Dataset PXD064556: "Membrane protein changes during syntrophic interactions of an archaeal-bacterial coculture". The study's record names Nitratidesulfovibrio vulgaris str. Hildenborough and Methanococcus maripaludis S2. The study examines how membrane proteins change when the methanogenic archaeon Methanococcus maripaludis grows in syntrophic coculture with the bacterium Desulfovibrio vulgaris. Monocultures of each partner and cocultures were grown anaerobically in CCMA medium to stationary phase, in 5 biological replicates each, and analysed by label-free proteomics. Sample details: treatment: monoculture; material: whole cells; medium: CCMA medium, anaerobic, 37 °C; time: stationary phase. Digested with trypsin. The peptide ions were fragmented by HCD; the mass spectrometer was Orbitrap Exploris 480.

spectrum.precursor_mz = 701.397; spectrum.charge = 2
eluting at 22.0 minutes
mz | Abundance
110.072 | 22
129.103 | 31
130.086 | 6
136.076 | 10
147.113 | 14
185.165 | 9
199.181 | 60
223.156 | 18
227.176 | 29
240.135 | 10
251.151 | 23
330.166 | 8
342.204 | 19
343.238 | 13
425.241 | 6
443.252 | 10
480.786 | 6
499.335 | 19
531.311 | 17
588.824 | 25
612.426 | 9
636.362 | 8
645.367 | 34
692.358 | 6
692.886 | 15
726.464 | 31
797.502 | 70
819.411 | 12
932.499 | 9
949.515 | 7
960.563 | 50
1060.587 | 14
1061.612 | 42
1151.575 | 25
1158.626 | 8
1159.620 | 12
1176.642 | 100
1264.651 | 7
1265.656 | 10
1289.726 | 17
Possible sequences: {"LVEKISVDEIEK": "90%"}
Intensity explained: 15% | Bonds covered: 4 of 11 | Protein match: Proteasome subunit alpha (psmA, Q6M0L9) | Residues: 222-233 | Taxon: Methanococcus maripaludis | Measured neutral mass: 1400.779 Da
Matched peaks: 147.113 -> y1; 819.411 -> y7; 932.499 -> y8; 1060.587 -> y9; 342.204 -> b3; 129.103 -> y1-H2O; 130.086 -> y1-NH3; 185.165 -> a2; 692.886 -> p-NH3 2+
Probably co-isolated: ILDTYANIRPVK (2+), giving 227.176 -> b2; 443.252 -> b4; 499.335 -> y4; 726.464 -> y6; 797.502 -> y7; 960.563 -> y8; 1061.612 -> y9; 1176.642 -> y10; 1289.726 -> y11